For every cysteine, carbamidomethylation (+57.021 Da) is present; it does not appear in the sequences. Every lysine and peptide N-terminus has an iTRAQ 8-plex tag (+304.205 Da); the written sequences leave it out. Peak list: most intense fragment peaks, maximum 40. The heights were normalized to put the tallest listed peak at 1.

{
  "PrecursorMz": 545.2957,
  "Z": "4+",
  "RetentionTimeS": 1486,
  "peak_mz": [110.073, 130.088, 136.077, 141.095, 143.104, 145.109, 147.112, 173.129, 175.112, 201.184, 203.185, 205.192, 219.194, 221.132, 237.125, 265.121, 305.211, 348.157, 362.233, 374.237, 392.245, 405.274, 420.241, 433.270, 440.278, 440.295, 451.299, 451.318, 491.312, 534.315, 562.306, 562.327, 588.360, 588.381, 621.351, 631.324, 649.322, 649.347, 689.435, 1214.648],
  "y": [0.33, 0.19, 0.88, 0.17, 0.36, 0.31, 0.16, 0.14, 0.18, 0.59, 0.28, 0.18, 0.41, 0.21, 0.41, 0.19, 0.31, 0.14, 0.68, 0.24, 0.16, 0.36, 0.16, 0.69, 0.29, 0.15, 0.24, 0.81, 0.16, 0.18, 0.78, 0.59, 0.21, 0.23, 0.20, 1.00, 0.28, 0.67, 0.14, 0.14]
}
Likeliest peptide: GAESITTYTFNTHK, probability 99%
Modifications: only the fixed ones
Bond coverage: 8 of 13
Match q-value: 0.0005
Order taken from the database: I5-T7, Y8-N11
Fragment matches:
451.318 → y(1)
588.381 → y(2)
689.435 → y(3)
1214.648 → y(7)
362.233 → b(1)
433.270 → b(2)
562.306 → b(3)
649.347 → b(4)
631.324 → b(4)-H2O
405.274 → a(2)
534.315 → a(3)
621.351 → a(4)
237.125 → internal TY-CO
265.121 → internal TY
110.073 → immonium H
136.077 → immonium Y
305.211 → tag ion

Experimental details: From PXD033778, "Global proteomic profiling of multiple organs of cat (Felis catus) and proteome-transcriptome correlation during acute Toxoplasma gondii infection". Sample organism: Felis catus. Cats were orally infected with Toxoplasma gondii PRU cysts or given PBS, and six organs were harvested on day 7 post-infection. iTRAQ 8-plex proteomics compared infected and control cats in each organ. The sample: time: 7 days post-infection. The protease here was trypsin. The instrument was TripleTOF 5600.